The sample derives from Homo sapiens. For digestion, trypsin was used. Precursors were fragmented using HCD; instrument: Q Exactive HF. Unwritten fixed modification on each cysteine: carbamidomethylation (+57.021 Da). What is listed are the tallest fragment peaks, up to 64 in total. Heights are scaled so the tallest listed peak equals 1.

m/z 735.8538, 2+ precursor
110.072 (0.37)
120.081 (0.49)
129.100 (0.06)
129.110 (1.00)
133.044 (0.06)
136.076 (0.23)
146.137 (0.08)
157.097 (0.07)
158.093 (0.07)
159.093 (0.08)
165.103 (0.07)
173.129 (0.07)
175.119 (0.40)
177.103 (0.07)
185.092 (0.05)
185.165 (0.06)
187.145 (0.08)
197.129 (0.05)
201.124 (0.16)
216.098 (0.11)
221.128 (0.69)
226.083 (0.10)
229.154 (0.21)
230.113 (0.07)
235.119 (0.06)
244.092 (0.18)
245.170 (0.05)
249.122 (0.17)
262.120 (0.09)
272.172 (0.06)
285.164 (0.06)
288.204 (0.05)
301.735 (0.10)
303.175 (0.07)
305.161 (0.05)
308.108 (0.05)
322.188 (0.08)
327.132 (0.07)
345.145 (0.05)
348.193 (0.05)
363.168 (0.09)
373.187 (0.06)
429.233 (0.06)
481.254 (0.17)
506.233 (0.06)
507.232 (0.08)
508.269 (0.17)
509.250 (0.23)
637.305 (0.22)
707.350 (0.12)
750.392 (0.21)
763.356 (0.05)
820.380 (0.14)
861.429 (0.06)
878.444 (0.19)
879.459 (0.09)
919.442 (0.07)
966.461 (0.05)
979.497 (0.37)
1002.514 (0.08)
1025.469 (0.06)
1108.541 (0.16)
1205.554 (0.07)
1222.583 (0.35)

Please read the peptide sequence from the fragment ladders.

A neutral mass of 1469.693 Da follows from the precursor at m/z 735.8538 with charge 2+.

y ions read from the C-terminal end; the starting point is water plus a proton (19.018):
y1 175.119: +156.101 = R
y2 322.188: +147.069 = F
y3 508.269: +186.081 = W
y4 637.305: +129.036 = E
y5 750.392: +113.087 = L/I
y6 878.444: +128.052 = Q
y7 979.497: +101.053 = T
y8 1108.541: +129.044 = E
y9 1222.583: +114.042 = N
The gap from the last y ion to the whole peptide (MH+) is 248.12, which corresponds to tentatively F + T, order unknown

b series, read from the N-terminus, beginning at a proton (1.007):
b2 249.122: +248.115 = tentatively F + T, order unknown
b3 363.168: +114.046 = N

Partial sequence: <248.115>NETQLEWFR. Mass does not tell L from I, so L stands for either.

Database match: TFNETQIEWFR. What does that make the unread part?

248.115 Da is TF, whose residues add up to 248.116.
Whole peptide: calculated 1469.694 Da, measured 1469.693.

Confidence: very high
Peak assignments: 175.119 [y1], 322.188 [y2], 508.269 [y3], 637.305 [y4], 750.392 [y5], 878.444 [y6], 979.497 [y7], 1108.541 [y8], 1222.583 [y9], 249.122 [b2], 363.168 [b3], 158.093 [y1-NH3], 305.161 [y2-NH3], 861.429 [y6-NH3], 481.254 [y7-H2O²⁺], 1205.554 [y9-NH3], 221.128 [a2], 216.098 [int(NE-CO)], 226.083 [int(NE-H2O)], 230.113 [int(TQ)], 244.092 [int(NE)], 262.120 [int(FN)], 120.081 [F immonium], 159.093 [W immonium]